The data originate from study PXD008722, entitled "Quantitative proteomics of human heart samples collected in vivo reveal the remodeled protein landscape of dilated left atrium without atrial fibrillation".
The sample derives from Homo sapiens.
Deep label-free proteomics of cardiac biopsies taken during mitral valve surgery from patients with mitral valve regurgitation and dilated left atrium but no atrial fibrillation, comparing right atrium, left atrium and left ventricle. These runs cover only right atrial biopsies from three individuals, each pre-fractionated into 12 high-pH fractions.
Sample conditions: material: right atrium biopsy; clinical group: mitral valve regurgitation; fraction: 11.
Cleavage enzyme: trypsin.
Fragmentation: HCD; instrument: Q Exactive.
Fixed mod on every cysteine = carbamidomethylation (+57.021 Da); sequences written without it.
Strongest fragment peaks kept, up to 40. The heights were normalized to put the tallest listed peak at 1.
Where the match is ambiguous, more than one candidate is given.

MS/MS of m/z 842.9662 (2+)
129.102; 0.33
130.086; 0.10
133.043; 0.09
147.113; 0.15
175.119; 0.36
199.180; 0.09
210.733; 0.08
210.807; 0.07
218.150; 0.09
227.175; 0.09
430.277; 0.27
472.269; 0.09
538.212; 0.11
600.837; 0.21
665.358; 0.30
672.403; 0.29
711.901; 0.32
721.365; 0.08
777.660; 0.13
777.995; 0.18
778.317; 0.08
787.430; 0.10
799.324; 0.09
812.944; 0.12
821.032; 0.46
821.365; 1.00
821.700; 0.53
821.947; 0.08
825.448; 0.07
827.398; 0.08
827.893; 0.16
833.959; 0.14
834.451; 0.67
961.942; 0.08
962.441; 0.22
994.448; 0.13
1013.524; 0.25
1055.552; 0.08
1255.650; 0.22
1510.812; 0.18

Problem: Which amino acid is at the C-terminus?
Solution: It is arginine (R).

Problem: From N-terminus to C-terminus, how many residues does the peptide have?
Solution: Residue count: 14.

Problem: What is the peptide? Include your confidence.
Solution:
1) LLEEKERDLELAAR, probability 99%

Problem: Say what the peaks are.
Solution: 175.119 y1+; 430.277 y4+; 672.403 y6+; 787.430 y7+; 472.269 y8++; 600.837 y10++; 665.358 y11++; 227.175 b2+; 1013.524 b8+; 1255.650 b10+; 1510.812 b13+; 1055.552 y9-NH3+; 721.365 y12-NH3++; 199.180 a2+; 833.959 parent-H2O++; 834.451 parent-NH3++

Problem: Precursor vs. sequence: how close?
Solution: Calc. m/z 842.9651, error +1.4 ppm.

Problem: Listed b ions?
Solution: b2, b8, b10 and b13.

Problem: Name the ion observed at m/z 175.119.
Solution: Peak at m/z 175.119, assigned y1+: the last residue (R), charge 1+.

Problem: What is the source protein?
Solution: Trafficking kinesin-binding protein 1 (TRAK1, Q9UPV9), residues 118 to 131.